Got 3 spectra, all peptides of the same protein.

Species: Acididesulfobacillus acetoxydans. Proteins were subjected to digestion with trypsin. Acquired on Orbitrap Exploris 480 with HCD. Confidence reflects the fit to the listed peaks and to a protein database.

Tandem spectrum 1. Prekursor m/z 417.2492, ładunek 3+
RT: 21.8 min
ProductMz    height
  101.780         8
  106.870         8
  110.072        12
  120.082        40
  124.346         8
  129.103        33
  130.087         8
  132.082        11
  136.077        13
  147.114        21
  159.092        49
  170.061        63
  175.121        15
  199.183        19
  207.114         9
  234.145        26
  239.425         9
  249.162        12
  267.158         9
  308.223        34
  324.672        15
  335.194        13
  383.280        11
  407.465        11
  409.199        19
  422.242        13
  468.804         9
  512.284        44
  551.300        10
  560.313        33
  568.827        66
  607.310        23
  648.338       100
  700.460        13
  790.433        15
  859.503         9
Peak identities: immonium F (120.082), y1-H2O (129.103), y1-NH3 (130.087), y1 (147.114), a2 (199.183), y2 (234.145), y3 (335.194), b3 (383.280), y9++ (512.284), y10-NH3++ (560.313), y10++ (568.827), y6 (607.310), b6 (700.460)
Putative IDs: {"LLRLFGNTTSK": "99%"}

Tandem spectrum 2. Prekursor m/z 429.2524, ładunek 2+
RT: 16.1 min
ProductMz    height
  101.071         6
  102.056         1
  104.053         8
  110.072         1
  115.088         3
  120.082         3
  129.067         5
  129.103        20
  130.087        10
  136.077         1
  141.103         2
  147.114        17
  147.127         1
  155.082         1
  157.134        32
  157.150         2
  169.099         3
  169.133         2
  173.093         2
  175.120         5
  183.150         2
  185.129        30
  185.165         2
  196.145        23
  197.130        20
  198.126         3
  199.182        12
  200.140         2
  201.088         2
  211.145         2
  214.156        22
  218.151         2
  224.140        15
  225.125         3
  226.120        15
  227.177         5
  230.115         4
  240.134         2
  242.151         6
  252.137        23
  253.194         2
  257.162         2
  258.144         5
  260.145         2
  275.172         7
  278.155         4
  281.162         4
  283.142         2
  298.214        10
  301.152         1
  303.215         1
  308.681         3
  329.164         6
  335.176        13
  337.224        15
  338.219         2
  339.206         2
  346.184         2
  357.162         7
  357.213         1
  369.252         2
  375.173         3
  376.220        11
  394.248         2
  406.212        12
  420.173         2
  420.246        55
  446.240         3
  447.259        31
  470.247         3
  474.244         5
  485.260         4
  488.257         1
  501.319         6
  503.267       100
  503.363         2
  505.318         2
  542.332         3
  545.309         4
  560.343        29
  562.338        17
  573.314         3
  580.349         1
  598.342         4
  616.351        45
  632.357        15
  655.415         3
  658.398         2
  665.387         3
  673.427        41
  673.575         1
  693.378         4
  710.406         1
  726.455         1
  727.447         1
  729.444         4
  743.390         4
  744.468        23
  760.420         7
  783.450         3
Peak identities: a1 (101.071), immonium M (104.053), AG internal (129.067), y1-H2O (129.103), y1-NH3 (130.087), PA-CO internal (141.103), y1 (147.114), PA internal (169.099), LP-CO internal (183.150), IL-CO internal (199.182), LP internal (211.145), a2 (214.156), b2-H2O (224.140), b2-NH3 (225.125), PAG internal (226.120), IL internal (227.177), b2 (242.151), y5++ (252.137), y2-H2O (260.145), y2 (278.155), y6++ (308.681), y3 (335.176), b3-H2O (337.224), LPAG internal (339.206), PAGM internal (357.162), y4 (406.212), parent-H2O++ (420.246), y5 (503.267), b5-H2O (505.318), b6-H2O (562.338), b6 (580.349), y6 (616.351), b7-H2O (693.378), y7 (729.444)
Putative IDs: {"QILPAGMK": "99%"}
Likely interfering peptide: LALIATQK/2 at m/z 429.28, with b2 (185.129), y2 (275.172), b3 (298.214), y3 (376.220), y4 (447.259), y5 (560.343), y6 (673.427), y7 (744.468)

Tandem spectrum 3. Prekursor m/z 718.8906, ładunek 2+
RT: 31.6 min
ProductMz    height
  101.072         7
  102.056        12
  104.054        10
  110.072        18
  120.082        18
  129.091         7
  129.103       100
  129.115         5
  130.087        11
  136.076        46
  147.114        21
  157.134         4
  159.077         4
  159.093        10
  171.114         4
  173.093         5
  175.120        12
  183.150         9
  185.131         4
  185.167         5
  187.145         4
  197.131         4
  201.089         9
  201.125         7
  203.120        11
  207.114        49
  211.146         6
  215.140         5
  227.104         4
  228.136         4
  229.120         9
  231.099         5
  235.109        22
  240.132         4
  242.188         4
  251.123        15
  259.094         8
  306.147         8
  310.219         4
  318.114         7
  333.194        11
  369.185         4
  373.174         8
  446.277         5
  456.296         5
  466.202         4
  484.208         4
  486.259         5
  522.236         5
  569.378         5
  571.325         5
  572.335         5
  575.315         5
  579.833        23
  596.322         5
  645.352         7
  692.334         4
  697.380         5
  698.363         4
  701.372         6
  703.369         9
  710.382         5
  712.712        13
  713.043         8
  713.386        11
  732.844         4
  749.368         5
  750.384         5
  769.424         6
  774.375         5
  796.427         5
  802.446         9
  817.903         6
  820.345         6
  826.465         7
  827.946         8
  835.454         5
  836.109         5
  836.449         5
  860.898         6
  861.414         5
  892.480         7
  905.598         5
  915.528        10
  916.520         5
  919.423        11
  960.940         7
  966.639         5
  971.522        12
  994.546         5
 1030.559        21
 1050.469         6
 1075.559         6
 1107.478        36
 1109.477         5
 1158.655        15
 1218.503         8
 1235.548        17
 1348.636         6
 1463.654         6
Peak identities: immonium E (102.056), immonium M (104.054), immonium F (120.082), y1-H2O (129.103), y1-NH3 (130.087), y1 (147.114), immonium W (159.093), a2 (251.123), y2 (333.194), y3 (446.277), b4 (522.236), y9-NH3++ (571.325), y4 (575.315), y9++ (579.833), y10++ (645.352), parent-NH3++ (710.382), b6 (749.368), y6 (802.446), y7 (915.528), y8 (1030.559), y9 (1158.655)
Putative IDs: {"FMKDLNIELWK": "99%"}

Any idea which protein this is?
Glutamate-ammonia ligase (DEACI_1898, A0A8S0WND1).

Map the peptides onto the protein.
LLRLFGNTTSK (176-186), FMKDLNIELWK (245-255), QILPAGMK (587-594).

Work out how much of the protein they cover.
4% coverage, from 30 of 697 residues.